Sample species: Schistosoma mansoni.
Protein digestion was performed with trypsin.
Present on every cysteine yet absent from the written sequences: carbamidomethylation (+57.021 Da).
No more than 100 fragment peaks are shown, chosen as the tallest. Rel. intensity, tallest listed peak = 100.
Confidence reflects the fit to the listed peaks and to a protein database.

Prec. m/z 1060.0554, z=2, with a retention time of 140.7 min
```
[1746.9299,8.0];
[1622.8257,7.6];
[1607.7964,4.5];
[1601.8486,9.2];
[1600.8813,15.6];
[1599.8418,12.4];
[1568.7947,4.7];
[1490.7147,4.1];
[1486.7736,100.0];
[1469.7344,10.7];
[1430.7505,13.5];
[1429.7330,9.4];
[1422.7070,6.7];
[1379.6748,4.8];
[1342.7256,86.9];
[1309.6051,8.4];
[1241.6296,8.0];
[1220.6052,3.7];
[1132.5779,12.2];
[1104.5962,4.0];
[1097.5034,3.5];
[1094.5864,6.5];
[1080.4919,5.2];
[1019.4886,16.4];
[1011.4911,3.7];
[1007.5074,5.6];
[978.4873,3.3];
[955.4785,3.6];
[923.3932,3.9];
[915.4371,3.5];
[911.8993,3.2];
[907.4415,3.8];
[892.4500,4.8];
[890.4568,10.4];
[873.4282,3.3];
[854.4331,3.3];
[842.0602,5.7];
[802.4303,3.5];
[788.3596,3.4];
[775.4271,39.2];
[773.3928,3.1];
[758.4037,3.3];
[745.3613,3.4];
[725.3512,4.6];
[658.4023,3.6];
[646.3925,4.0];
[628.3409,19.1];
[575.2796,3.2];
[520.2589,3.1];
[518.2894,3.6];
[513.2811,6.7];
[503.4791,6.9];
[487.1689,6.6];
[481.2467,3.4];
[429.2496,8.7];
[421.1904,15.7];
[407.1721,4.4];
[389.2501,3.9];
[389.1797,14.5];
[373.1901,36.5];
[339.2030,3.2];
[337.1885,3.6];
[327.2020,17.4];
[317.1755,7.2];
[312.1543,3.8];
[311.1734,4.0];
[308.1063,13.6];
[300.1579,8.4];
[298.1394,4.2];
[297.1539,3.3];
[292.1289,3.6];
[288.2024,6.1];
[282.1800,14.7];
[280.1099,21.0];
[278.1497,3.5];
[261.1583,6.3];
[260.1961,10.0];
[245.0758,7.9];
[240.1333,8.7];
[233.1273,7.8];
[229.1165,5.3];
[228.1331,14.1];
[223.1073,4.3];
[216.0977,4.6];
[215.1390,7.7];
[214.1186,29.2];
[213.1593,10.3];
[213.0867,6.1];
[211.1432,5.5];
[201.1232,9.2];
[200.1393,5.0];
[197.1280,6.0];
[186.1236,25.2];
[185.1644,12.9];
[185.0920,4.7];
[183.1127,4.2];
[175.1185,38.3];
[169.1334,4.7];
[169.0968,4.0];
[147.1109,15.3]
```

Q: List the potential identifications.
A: IVCFIGSPILEDEKELTR
Match confidence: 0.98

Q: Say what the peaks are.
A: 175.12 [y1], 389.25 [y3], 518.29 [y4], 646.39 [y5], 775.43 [y6], 890.46 [y7], 1019.49 [y8], 1132.58 [y9], 1342.73 [y11], 1429.73 [y12], 1486.77 [y13], 1599.84 [y14], 1746.93 [y15], 213.16 [b2], 373.19 [b3], 520.26 [b4], 1601.85 [b14], 758.40 [y6-17], 873.43 [y7-17], 1469.73 [y13-17], 185.16 [a2], 185.09 [SP internal], 197.13 [LT-18 internal], 211.14 [PI internal], 215.14 [LT internal], 245.08 [ED internal], 261.16 [FI internal], 280.11 [CF-28 internal], 308.11 [CF internal], 407.17 [VCF internal], 421.19 [CFI internal]

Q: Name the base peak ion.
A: Ion y13 is the peak at m/z 1486.7736: the last 13 residues (GSPILEDEKELTR), charge 1+.

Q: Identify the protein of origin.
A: 26S proteasome non-ATPase regulatory subunit 4 (O17453), residues 108 to 125.

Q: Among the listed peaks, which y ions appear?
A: y1, y3, y4, y5, y6, y7, y8, y9, y11, y12, y13, y14 and y15.

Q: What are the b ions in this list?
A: b2, b3, b4 and b14.